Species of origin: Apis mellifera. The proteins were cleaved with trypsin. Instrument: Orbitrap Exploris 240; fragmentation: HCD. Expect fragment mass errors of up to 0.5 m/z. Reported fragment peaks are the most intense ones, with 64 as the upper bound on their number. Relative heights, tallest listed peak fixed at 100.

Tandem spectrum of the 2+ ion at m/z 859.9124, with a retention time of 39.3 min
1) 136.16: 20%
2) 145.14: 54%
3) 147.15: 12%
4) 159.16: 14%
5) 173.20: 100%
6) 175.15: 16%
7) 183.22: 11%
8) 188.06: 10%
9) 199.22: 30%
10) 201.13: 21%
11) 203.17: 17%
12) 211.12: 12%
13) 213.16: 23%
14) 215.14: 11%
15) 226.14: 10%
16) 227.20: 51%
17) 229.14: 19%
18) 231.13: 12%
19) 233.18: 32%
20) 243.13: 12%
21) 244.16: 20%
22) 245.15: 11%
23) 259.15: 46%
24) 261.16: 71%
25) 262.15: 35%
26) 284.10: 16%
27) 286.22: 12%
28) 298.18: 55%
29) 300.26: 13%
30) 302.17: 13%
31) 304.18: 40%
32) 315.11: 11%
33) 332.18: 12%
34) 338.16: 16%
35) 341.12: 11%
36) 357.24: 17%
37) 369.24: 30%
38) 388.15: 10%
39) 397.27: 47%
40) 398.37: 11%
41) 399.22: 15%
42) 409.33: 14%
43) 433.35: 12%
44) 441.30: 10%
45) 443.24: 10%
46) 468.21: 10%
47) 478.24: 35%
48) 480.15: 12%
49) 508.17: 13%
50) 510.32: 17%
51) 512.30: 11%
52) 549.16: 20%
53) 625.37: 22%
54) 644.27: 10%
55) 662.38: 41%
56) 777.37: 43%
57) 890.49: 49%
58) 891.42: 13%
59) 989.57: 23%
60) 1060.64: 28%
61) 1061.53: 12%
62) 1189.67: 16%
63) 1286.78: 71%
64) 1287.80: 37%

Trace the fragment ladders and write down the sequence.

The neutral mass is 1717.810 Da for the 2+ precursor at m/z 859.9124.

The y series goes from the C-terminus, and its starting value is water plus a proton (19.018):
y1 147.15: +128.13 = K/Q
y 478.24: +331.09 = unidentified residues
y 549.16: +70.92 = A
y 662.38: +113.22 = L/I
y 777.37: +114.99 = D
y 890.49: +113.12 = L/I
y 989.57: +99.08 = V
y 1060.64: +71.07 = A
y 1189.67: +129.03 = E
y 1286.78: +97.11 = P
Gap between the last y ion and the whole peptide (MH+): 432.04 = unidentified residues

b series | from N-terminus | start H+ (1.007):
b2 173.20: +172.19 = possibly A + T, or D + G (order not shown)
b3 304.18: +130.98 = M
b4 433.35: +129.17 = E

Result: <172.19>MEPEAVLDLA<331.09>(K/Q), incomplete where a mass is shown. L is written for L/I.

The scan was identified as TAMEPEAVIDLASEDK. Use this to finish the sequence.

TA weighs 172.085, for the gap of 172.19.
SED weighs 331.102, for the gap of 331.09.
The peptide's calculated mass is 1717.808 Da.

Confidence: 99%
Annotation:
- 145.14: a2
- 147.15: y1
- 173.20: b2
- 244.16: y2-H2O
- 286.22: b3-H2O
- 304.18: b3
- 433.35: b4
- 478.24: y4
- 512.30: b5-H2O
- 549.16: y5
- 644.27: y6-H2O or y12++
- 662.38: y6
- 777.37: y7
- 890.49: y8
- 891.42: y8 isotope
- 989.57: y9
- 1060.64: y10
- 1061.53: y10 isotope
- 1189.67: y11
- 1286.78: y12
- 1287.80: y12 isotope